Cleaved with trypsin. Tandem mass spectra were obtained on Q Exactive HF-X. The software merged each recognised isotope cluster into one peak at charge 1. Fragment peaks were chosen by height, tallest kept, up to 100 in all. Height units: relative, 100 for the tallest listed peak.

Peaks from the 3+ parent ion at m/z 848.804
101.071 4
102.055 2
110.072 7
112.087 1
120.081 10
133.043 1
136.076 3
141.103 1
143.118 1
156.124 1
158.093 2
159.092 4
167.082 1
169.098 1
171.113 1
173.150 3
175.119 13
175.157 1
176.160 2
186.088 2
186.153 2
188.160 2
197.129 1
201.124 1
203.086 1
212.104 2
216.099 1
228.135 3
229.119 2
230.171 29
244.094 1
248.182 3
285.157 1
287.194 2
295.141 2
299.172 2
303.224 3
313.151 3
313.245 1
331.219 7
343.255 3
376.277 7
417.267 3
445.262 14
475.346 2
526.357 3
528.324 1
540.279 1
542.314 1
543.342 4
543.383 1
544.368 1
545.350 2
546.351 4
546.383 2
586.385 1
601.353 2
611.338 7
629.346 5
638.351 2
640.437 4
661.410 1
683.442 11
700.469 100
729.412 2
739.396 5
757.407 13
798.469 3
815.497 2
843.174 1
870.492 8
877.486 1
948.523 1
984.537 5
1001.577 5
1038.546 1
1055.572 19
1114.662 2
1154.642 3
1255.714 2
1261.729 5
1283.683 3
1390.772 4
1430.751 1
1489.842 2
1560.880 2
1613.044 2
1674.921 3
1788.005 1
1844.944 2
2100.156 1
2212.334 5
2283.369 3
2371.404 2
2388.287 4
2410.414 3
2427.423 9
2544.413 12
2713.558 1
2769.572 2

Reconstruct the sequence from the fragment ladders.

Converting the precursor at m/z 848.804 (3+) to neutral mass gives 2543.390 Da.

y ladder, read from the C-terminal end, beginning with water plus a proton (19.018):
y1 175.119: +156.101 = R
y ion 700.469: +525.350 = an unresolved gap
y ion 815.497: +115.028 = D
y ion 1001.577: +186.080 = W
y ion 1114.662: +113.085 = L/I
y ion 1261.729: +147.067 = F
y ion 1390.772: +129.043 = E
y ion 1489.842: +99.070 = V
y ion 1560.880: +71.038 = A
y ion 1674.921: +114.041 = N
y ion 1788.005: +113.084 = L/I
y ion 2100.156: +312.151 = an unresolved gap
Gap from the last y ion to MH+: 444.24 = a gap, perhaps N + T, or Q + S, after taking off the terminal +229.16

b series, N-terminal residue first, counted from a proton (1.007):
b1 331.219: +330.212 = T with the terminal +229.16
b2 445.262: +114.043 = N
b3 542.314: +97.052 = P
b4 629.346: +87.032 = S
b5 757.407: +128.061 = Q
b6 870.492: +113.085 = L/I
b7 984.537: +114.045 = N
b8 1055.572: +71.035 = A
b9 1154.642: +99.070 = V
b10 1283.683: +129.041 = E
b11 1430.751: +147.068 = F
b ion 1844.944: +414.193 = an unresolved gap

Reading, N- to C-terminus: (tmt)-TNPSQLNAVEFLWD[525.350 Da]R (unresolved stretches are given as masses). Read L as L or I.

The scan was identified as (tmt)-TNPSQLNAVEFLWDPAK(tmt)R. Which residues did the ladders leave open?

525.350: PAK(tmt), 525.348 by calculation
The whole peptide comes to 2543.390 Da, against 2543.390 measured.

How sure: 0.99
Peak labels: 101.071 (immonium Q), 102.055 (immonium E), 112.087 (immonium R-NH3), 120.081 (immonium F), 141.103 (internal PA-CO), 143.118 (internal AV-CO), 158.093 (y1-NH3), 159.092 (immonium W), 169.098 (internal PA), 171.113 (internal AV), 175.119 (y1), 186.088 (internal NA), 201.124 (internal VE-CO), 212.104 (internal NP), 216.099 (internal SQ), 228.135 (internal LN), 229.119 (internal VE), 230.171 (whole tag), 285.157 (internal NAV), 295.141 (internal PSQ-H2O), 299.172 (internal LNA), 303.224 (a1), 313.151 (internal PSQ), 331.219 (b1), 417.267 (a2), 445.262 (b2), 526.357 (internal PAK(tmt)), 540.279 (internal PSQLN), 542.314 (b3), 586.385 (y3-NH3), 601.353 (a4), 611.338 (b4-H2O), 629.346 (b4), 683.442 (y4-NH3), 700.469 (y4), 729.412 (a5), 739.396 (b5-H2O), 757.407 (b5), 798.469 (y5-NH3), 815.497 (y5), 870.492 (b6), 984.537 (b7), 1001.577 (y6), 1038.546 (b8-NH3), 1055.572 (b8), 1114.662 (y7), 1154.642 (b9), 1261.729 (y8), 1283.683 (b10), 1390.772 (y9), 1430.751 (b11), 1489.842 (y10), 1560.880 (y11), 1674.921 (y12), 1788.005 (y13), 1844.944 (b14), 2100.156 (y16), 2544.413 (prec)